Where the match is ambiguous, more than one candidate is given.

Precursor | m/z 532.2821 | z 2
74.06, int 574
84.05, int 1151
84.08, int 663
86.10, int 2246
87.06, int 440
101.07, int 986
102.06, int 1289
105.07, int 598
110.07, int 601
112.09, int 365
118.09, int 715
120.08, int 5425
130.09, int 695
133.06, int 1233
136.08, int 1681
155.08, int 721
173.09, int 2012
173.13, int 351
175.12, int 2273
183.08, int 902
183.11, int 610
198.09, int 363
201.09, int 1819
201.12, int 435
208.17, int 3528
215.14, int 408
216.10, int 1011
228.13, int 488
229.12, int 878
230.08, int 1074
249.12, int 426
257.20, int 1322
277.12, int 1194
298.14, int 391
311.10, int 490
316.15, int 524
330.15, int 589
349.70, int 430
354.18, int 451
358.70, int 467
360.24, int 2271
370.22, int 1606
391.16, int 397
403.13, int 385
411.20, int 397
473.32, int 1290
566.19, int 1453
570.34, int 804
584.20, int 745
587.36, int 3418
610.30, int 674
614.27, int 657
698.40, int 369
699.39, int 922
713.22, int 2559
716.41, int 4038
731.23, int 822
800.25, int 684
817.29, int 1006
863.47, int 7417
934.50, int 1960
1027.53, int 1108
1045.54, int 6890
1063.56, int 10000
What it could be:
#1 EAFENLGKR: almost certain, 99%
Explained intensity: 57% | Bond coverage: 6 of 8 | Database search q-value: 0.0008 | Taxon: Homo sapiens | Residues the ladder does not order: E1-A2, G7-K8
Marked peaks: 175.12 is y1; 360.24 is y3; 473.32 is y4; 587.36 is y5; 716.41 is y6; 358.70 is y6 2+; 863.47 is y7; 201.09 is b2; 570.34 is y5-NH3; 698.40 is y6-H2O; 699.39 is y6-NH3; 349.70 is y6-H2O 2+; 183.08 is b2-H2O; 330.15 is b3-H2O; 102.06 is a1; 173.09 is a2; 1063.56 is precursor; 228.13 is NL internal; 249.12 is FE-CO internal; 277.12 is FE internal; 391.16 is FEN internal; 84.05 is E-H2O immonium; 84.08 is K-NH3 immonium; 86.10 is L/I immonium; 87.06 is N immonium; 112.09 is R-NH3 immonium; 120.08 is F immonium

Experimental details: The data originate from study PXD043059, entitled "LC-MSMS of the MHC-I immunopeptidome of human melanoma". The sample is from Homo sapiens. Recorded for this sample: extract: MHC class I immunoprecipitated peptides. The peptides were analyzed without enzymatic digestion. Run on orbitrap.